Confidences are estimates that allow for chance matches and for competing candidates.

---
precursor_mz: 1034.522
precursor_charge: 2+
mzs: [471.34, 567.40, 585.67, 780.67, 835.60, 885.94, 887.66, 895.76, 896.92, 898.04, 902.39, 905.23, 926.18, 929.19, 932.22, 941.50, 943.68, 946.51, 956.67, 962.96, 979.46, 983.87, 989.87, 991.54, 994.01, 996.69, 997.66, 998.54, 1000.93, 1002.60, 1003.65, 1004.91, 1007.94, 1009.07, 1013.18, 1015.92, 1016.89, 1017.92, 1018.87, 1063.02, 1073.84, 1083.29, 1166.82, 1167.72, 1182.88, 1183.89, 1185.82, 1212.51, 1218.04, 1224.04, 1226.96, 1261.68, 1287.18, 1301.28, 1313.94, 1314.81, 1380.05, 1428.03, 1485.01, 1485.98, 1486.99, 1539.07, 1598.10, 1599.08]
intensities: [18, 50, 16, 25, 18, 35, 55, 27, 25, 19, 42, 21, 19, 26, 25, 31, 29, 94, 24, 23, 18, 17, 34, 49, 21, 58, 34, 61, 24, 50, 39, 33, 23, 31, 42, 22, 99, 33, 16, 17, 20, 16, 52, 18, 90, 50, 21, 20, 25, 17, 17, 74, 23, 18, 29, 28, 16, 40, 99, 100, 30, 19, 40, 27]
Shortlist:
* ALTNAIGNM(+15.99)GLTDSYAQALK - 99%
Calculated monoisotopic mass: 2067.0307 Da | Intensity explained: 27% | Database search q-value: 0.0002 | Protein's organism: Selaginella moellendorffii | Observed mass: 2067.029 Da | Order taken from the database: A1-A5, G10-L11, S14-Y15, A16-K20
Fragment matches:
y7: 780.67
y8: 895.76
y9: 996.69
y11: 1166.82
y12: 1313.94
y13: 1428.03
y14: 1485.01
y15: 1598.10
b5: 471.34
b15: 1539.07
y9 isotope: 997.66
y11 isotope: 1167.72
y12 isotope: 1314.81
y14 isotope: 1485.98
y15 isotope: 1599.08

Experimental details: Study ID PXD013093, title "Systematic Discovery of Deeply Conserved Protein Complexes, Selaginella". Taxon: Selaginella moellendorffii. Conditions of this sample: run type: fraction series; material: green tissue; extract: native protein extract, size exclusion chromatography; fraction: SEC fraction 03. Digestion was done with trypsin. The data come from Orbitrap Fusion Lumos. Fragment tolerance: 0.5 m/z.